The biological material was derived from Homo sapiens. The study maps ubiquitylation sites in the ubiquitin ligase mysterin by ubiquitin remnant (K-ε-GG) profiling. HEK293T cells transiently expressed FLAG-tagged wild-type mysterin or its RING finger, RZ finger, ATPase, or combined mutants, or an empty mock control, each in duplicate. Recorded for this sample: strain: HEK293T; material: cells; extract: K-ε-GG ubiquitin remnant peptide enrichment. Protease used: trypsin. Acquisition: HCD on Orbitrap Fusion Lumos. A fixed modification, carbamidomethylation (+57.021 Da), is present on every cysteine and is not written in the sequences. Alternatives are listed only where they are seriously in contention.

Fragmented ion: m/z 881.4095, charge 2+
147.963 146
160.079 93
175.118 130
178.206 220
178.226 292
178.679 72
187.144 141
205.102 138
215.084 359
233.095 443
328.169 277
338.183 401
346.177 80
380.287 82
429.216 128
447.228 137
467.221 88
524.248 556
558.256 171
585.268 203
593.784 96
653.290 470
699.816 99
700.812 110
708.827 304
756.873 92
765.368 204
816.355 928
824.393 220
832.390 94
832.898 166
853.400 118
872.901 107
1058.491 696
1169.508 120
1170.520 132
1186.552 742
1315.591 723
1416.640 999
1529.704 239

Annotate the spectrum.
175.118 y1 +R; 338.183 y2 +Y; 467.221 y3 +E; 524.248 y4 +G; 653.290 y5 +E; 816.355 y6 +Y; 1058.491 y7 +K[+114.0429]; 1186.552 y8 +Q; 593.784 y8^2; 1315.591 y9 +E; 1416.640 y10 +T; 708.827 y10^2; 765.368 y11^2 +I; 233.095 b2 +MT; 346.177 b3 +I; 447.228 b4 +T; 585.268 y8-17^2; 699.816 y10-18^2; 215.084 b2-18; 328.169 b3-18; 429.216 b4-18; 558.256 b5-18; 205.102 a2; 872.901 precursor-17^2

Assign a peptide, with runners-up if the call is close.
MTITEQK[+114.0429]YEGEYR - 99%

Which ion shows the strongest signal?
You are looking at y10 at m/z 1416.640, which corresponds to the last 10 residues (TEQKYEGEYR), charge 1+.

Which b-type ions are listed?
b2, b3 and b4.

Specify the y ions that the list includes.
y1, y2, y3, y4, y5, y6, y7, y8, y9, y10 and y11.